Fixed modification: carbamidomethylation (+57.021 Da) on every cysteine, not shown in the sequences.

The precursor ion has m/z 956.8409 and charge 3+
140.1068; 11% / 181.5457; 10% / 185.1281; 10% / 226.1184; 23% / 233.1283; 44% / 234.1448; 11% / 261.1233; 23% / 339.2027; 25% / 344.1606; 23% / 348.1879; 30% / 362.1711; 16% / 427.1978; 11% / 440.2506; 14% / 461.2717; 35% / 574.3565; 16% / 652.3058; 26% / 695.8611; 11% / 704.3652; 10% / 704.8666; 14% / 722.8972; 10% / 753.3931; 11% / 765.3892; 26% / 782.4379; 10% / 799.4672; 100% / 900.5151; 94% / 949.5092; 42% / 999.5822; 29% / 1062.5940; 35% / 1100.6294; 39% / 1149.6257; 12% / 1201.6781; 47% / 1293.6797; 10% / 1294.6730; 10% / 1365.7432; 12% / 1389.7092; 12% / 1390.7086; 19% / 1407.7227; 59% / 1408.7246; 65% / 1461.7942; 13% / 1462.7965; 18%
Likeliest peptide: IAESNHIK[Propionyl]LSGSNPYTTVTPQIINSK
Confidence in the match: 0.90
Chemical formula: C126H206N34O42; Monoisotopic mass: 2867.5029 Da; Precursor error: -0.7 ppm; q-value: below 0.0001; Protein match: Alpha-actinin-4 (ACTN4, O43707); Residues: 597-622; Organism: Homo sapiens; Measured neutral mass: 2867.501 Da; Order not fixed by the main ion series: I1-A2, E3-H6, G11-S12, P14-Y15, P20-Q21, S25-K26
Ions assigned:
185.1281  b2
226.1184  int(PQ)
233.1283  int(PY-CO)
234.1448  y2
261.1233  int(PY)
339.2027  int(PQI)
344.1606  int(PYT-H2O)
348.1879  y3
362.1711  int(PYT)
440.2506  int(TPQI)
461.2717  y4
574.3565  y5
652.3058  b6
704.3652  b13^2
704.8666  b13^2 M+1
765.3892  b7
782.4379  y7-NH3
799.4672  y7
900.5151  y8
949.5092  b8
999.5822  y9
1062.5940  b9
1100.6294  y10
1149.6257  b10
1201.6781  y11
1293.6797  b12
1294.6730  b12 M+1
1389.7092  b13-H2O
1390.7086  b13-H2O M+1
1407.7227  b13
1408.7246  b13 M+1
1461.7942  y13
1462.7965  y13 M+1

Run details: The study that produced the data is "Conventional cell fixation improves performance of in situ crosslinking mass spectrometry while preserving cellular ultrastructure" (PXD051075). Species in the dataset: Escherichia coli and Homo sapiens. The sample: strain: A549; material: cells; treatment: 4% formaldehyde fixation; dose: 1 mM labeling reagent; time: 30 min labeling; medium: Ham's F-12K with 10% FBS. Proteins were subjected to digestion with trypsin. Instrument used: Orbitrap Eclipse. Fragmentation used: HCD.